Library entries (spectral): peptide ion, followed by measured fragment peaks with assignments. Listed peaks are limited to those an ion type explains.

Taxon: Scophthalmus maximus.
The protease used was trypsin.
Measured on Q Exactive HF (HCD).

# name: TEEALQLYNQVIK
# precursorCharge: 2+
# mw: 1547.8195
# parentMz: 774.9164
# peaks
129.1021 17 y(1)-H2O+
130.0860 12 y(1)-NH3+
136.0756 12 immonium Y
147.1127 30 y(1)+
201.0868 12 internal-EA
203.1025 54 a(2)+
213.0875 8 b(2)-H2O+
231.0975 82 b(2)+
242.1507 12 internal-LQ
260.1964 14 y(2)+
313.1894 8 internal-ALQ
330.1315 7 internal-EEA
342.1331 8 b(3)-H2O+
359.2647 9 y(3)+
360.1398 52 b(3)+
406.1742 6 internal-YNQ
413.1655 14 b(4)-H2O+
431.1762 58 b(4)+
487.3260 8 y(4)+
505.2438 8 internal-YNQV
516.2654 11 a(5)+
519.2594 6 internal-QLYN
526.2488 16 b(5)-H2O+
544.2601 17 b(5)+
601.3720 30 y(5)+
654.3108 9 b(6)-H2O+
672.3240 12 b(6)+
764.4308 82 y(6)+
766.3967 8 p-NH3++
785.3973 9 b(7)+
877.5139 90 y(7)+
988.5510 32 y(8)-NH3+
1005.5724 100 y(8)+
1118.6575 57 y(9)+
1189.7008 32 y(10)+
1318.7367 30 y(11)+
Estimated confidence: 99%

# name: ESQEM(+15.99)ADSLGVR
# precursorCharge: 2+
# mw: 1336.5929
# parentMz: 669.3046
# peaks
175.1192 59 y(1)+
199.0710 14 b(2)-H2O+
327.1297 35 b(3)-H2O+
331.2092 51 y(3)+
444.2934 14 y(4)+
456.1682 29 b(4)-H2O+
531.3245 54 y(5)+
552.2619 38 y(10)-H2O++
603.2113 13 b(5)-H2O+
646.3538 70 y(6)+
717.3884 100 y(7)+
800.4307 27 y(8)-CH4SO+
864.4238 66 y(8)+
929.4642 36 y(9)-CH4SO+
975.4581 19 y(9)-H2O+
993.4663 62 y(9)+
Estimated confidence: 99%

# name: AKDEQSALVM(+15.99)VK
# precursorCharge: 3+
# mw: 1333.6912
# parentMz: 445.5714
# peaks
129.1023 100 y(1)-H2O+
130.0866 25 y(1)-NH3+
147.1129 77 y(1)+
200.1405 12 b(2)+
246.1826 15 y(2)+
303.1880 12 y(5)++
321.1490 11 b(6)-H2O++
360.1960 15 internal-LVM(+15.99)
393.2178 33 y(3)+
492.2852 79 y(4)+
541.3749 25 y(5)-CH4SO+
572.2728 10 b(5)+
605.3696 81 y(5)+
612.4103 13 y(6)-CH4SO+
641.2877 19 b(6)-H2O+
659.3008 16 b(6)+
676.4083 19 y(6)+
713.3191 11 b(7)-NH3+
730.3389 17 b(7)+
763.4366 10 y(7)+
Estimated confidence: 99%